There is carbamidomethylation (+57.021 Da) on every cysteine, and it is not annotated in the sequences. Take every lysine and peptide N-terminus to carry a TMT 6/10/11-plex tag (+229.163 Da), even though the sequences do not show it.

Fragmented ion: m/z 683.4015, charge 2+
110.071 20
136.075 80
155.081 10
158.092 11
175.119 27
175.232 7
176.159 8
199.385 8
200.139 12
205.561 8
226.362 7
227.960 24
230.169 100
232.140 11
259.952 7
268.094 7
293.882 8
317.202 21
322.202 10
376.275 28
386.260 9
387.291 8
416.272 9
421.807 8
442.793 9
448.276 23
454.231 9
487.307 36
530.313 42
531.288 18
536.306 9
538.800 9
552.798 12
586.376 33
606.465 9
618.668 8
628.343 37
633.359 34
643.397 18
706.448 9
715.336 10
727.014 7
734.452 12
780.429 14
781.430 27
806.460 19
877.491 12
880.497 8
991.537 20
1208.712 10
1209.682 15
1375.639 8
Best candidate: SVAVFPCK - firm
PTMs: only the fixed ones
Calculated mass: 1364.7892 Da
Precursor error: -0.5 ppm
Bonds covered: 7 of 7
Precursor neutral mass: 1364.788 Da
Order not shown by the fragments: none
Assigned peaks:
110.071 20 unknown
136.075 80 unknown
155.081 10 unknown
158.092 11 unknown
175.119 27 unknown
175.232 7 unknown
176.159 8 unknown
199.385 8 unknown
200.139 12 unknown
205.561 8 unknown
226.362 7 unknown
227.960 24 unknown
230.169 100 cleaved tag
232.140 11 unknown
259.952 7 unknown
268.094 7 unknown
293.882 8 unknown
317.202 21 b1
322.202 10 unknown
376.275 28 y1
386.260 9 unknown
387.291 8 unknown
416.272 9 b2
421.807 8 unknown
442.793 9 unknown
448.276 23 unknown
454.231 9 unknown
487.307 36 b3
530.313 42 unknown
531.288 18 unknown
536.306 9 y2
538.800 9 unknown
552.798 12 unknown
586.376 33 b4
606.465 9 unknown
618.668 8 unknown
628.343 37 unknown
633.359 34 y3
643.397 18 unknown
706.448 9 unknown
715.336 10 unknown
727.014 7 unknown
734.452 12 unknown
780.429 14 y4
781.430 27 unknown
806.460 19 unknown
877.491 12 unknown
880.497 8 unknown
991.537 20 unknown
1208.712 10 unknown
1209.682 15 unknown
1375.639 8 unknown

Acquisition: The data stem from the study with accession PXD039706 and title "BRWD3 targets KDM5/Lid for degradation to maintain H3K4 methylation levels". Sample source (organism): Drosophila melanogaster. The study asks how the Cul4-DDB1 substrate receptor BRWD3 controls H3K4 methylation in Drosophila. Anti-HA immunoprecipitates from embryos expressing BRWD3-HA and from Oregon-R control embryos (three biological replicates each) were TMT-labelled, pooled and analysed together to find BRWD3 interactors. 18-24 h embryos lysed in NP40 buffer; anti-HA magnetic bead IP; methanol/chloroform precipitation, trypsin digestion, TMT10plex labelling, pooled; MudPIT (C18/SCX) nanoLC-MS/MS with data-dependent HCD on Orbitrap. Recorded for this sample: material: embryos; time: 18-24 h after egg laying; extract: anti-HA immunoprecipitation; mixed conditions: BRWD3-HA IP and Oregon-R control IP, 3 replicates each. The protease used was trypsin. Measured on Orbitrap Fusion (HCD).